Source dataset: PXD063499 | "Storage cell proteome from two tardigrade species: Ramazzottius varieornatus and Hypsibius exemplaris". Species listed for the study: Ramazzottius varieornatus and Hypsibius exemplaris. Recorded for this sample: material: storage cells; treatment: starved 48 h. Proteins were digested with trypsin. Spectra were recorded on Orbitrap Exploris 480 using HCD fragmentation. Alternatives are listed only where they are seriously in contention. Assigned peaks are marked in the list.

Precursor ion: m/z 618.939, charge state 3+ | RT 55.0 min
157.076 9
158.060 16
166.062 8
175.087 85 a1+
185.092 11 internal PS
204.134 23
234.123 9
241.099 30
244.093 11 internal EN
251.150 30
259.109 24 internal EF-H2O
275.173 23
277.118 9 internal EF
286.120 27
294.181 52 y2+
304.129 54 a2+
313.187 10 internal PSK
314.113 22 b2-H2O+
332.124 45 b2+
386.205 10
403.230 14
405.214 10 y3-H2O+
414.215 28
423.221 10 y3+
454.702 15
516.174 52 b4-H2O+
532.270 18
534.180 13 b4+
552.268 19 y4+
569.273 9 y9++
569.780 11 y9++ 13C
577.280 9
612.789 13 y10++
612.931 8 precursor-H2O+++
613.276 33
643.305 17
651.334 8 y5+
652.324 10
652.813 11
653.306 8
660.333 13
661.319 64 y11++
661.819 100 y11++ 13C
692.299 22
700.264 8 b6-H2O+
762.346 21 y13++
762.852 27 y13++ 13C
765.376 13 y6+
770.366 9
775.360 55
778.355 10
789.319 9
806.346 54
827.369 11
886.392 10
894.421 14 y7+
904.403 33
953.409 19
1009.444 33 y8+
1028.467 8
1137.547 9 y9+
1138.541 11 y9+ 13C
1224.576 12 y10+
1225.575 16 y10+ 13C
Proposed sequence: W(ox)ESDPSKDENVEEFK
ID confidence: moderate
Lower-ranked matches: nothing close
Precursor neutral mass: 1853.795 Da